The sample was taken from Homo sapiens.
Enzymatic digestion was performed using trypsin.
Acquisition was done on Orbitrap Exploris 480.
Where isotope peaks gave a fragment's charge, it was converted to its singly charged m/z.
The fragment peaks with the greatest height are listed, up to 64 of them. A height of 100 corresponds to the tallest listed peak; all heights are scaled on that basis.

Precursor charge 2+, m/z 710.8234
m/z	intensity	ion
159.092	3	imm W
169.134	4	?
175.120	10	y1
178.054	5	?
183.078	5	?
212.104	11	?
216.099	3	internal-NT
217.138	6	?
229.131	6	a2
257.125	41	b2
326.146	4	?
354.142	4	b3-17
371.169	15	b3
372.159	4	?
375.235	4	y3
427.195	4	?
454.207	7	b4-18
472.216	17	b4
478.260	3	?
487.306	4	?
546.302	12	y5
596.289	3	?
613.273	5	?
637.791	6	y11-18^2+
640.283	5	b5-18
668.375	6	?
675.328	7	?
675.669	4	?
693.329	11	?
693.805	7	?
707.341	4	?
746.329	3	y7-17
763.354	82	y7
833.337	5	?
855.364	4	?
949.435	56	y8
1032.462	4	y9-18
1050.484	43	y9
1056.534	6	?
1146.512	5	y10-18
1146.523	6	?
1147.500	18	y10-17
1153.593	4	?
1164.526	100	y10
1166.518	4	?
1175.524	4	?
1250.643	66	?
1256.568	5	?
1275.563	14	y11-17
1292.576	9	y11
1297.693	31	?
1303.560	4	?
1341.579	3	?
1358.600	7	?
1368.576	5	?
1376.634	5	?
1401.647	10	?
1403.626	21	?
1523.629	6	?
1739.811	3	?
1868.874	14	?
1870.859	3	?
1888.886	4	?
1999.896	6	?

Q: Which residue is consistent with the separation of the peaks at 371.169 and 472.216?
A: Observed 101.047, residue mass 101.048, matched to threonine (T).

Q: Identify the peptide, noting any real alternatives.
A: (cam)-AQNTWGC(cam)GNSLR
Reliability: 85%
Runners-up: none found

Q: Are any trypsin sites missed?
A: No.